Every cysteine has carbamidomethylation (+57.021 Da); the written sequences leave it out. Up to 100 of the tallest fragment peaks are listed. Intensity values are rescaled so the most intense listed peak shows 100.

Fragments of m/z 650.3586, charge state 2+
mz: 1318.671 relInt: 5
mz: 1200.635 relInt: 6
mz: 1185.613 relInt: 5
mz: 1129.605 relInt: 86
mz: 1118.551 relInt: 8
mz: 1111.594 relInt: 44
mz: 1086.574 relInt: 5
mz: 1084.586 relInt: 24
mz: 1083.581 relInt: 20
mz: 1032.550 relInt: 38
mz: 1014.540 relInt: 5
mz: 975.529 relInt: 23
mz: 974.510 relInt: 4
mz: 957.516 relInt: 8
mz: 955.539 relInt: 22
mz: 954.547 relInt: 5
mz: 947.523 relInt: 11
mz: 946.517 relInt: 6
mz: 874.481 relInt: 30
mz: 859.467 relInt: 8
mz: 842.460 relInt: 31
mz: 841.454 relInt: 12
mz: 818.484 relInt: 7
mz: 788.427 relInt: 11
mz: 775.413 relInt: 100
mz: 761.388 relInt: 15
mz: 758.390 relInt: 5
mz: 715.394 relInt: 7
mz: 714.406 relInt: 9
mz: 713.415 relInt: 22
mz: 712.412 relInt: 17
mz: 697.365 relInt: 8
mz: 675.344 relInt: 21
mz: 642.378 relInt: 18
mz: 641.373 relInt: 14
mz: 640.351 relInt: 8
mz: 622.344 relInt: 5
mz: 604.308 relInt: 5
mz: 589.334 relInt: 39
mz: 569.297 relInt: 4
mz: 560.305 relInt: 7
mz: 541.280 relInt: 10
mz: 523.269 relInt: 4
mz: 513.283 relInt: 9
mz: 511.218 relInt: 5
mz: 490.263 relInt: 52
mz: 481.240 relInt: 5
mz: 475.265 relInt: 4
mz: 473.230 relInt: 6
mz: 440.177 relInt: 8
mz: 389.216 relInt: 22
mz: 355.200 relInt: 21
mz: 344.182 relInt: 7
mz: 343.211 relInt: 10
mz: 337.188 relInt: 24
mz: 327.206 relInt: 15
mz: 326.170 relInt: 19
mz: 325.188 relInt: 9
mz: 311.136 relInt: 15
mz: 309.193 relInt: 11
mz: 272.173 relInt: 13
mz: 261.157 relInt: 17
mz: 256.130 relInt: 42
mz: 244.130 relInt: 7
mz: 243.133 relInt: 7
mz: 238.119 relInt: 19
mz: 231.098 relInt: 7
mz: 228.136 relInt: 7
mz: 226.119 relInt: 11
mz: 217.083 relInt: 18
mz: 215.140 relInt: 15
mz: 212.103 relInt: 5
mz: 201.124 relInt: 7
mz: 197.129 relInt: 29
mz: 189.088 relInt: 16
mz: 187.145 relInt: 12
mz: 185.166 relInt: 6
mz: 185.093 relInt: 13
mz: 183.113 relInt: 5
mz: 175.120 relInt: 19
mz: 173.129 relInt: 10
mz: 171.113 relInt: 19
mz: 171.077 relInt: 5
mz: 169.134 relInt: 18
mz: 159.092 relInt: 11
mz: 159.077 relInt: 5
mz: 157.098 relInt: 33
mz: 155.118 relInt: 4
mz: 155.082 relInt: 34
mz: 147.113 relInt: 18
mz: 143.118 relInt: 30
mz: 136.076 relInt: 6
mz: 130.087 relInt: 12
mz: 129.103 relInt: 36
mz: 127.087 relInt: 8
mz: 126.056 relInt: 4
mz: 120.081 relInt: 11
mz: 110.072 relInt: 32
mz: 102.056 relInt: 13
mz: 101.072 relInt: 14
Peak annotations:
  129.103 y1-H2O
  130.087 y1-NH3
  143.118 a2
  147.113 y1
  159.092 imm(W)
  171.113 b2
  226.119 internal-APG
  238.119 internal-PGT-H2O
  244.130 y2-NH3
  256.130 internal-PGT
  261.157 y2
  325.188 b4
  355.200 internal-PGTV
  389.216 y4
  490.263 y5
  541.280 internal-PGTVW
  589.334 y6
  640.351 internal-PGTVWV
  758.390 y7-NH3
  775.413 y7
  874.481 y8
  957.516 y9-H2O
  975.529 y9
  1014.540 y10-H2O
  1032.550 y10
  1111.594 y11-H2O
  1129.605 y11
  1200.635 y12
Best hit: VAPGTVWVTGANK - 0.99
Modifications: none | Molecular formula: C59H94N16O17 | Intensity explained: 46% | Bonds covered: 11 of 12 | Protein: Proline--tRNA ligase (proS1, A0ABY3YXE9) | Protein positions: 354-366 | Organism: Streptomyces rimosus | Precursor neutral mass: 1298.703 Da

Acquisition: The sample comes from Streptomyces rimosus subsp. rimosus. Recorded for this sample: material: cells. Peptides were produced with trypsin as the protease. Measured on Q Exactive HF. Fragment peaks have been charge-reduced to 1+ wherever their charge could be determined.